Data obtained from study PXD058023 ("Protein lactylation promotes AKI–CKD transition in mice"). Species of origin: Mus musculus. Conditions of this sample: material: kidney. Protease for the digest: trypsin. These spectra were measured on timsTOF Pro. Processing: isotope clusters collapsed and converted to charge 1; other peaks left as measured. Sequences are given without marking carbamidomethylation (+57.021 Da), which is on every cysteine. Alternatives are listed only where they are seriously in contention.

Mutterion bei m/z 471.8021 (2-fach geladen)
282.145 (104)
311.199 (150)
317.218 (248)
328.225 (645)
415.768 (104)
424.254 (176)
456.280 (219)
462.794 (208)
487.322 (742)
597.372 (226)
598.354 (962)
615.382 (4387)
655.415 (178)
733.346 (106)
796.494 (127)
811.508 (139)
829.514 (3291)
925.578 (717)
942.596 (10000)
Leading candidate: IK[+86.0368]QGLGLK
Chance of being right: 90%
PTMs: hydroxyisobutyrylation on K2
Chemical formula: C43H79N11O12
Calculated monoisotopic mass: 941.5910 Da
Share of listed intensity explained: 92%
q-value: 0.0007
Observed mass: 941.590 Da
Fragment matches: 311.199 b2-NH3, 317.218 y3, 328.225 b2, 456.280 b3, 462.794 parent-H2O^2, 487.322 y5, 598.354 y6-NH3, 615.382 y6, 796.494 b7, 829.514 y7, 942.596 parent